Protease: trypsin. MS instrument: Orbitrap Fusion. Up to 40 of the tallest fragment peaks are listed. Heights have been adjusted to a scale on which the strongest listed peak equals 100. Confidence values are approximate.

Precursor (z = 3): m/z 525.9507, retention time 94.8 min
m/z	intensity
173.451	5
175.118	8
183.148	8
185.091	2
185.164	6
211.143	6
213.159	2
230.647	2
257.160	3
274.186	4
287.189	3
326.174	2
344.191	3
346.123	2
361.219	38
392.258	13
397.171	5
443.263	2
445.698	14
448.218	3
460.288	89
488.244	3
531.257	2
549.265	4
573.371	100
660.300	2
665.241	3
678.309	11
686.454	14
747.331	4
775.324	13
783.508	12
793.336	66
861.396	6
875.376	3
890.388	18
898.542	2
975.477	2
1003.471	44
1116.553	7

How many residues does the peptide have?
Its length is 14 residues.

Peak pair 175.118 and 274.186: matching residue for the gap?
Measured gap 99.068 versus residue mass 99.068: a match to valine (V).

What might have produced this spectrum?
KFGDTEDPLLVSVR
Conf.: 0.99

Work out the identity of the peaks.
573.371 [y5]; 460.288 [y4]; 793.336 [b7]; 1003.471 [b9]; 361.219 [y3]; 890.388 [b8]; 445.698 [b8(2+)]; 686.454 [y6]; 392.258 [y7(2+)]; 775.324 [b7-H2O]; 783.508 [y7]; 678.309 [b6]; 183.148 [int PL-CO]; 175.118 [y1]; 1116.553 [b10]; 185.164 [int LV-CO]; 211.143 [int PL]; 397.171 [b7(2+)]; 274.186 [y2]; 549.265 [b5]; 344.191 [y3-NH3]; 448.218 [b4]; 287.189 [y5(2+)]; 257.160 [y2-NH3]; 975.477 [a9]; 213.159 [int LV]; 230.647 [y4(2+)]; 660.300 [b6-H2O]; 898.542 [y8]; 443.263 [y4-NH3]; 346.123 [int DTE]; 531.257 [b5-H2O]

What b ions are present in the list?
b4, b5, b6, b7, b8, b9 and b10.

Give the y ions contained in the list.
y1, y2, y3, y4, y5, y6, y7 and y8.

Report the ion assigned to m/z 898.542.
The signal at m/z 898.542 is annotated y8: the last 8 residues (DPLLVSVR), charge 1+.

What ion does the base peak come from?
The peak at m/z 573.371 comes from y5, that is, the last 5 residues (LVSVR), charge 1+.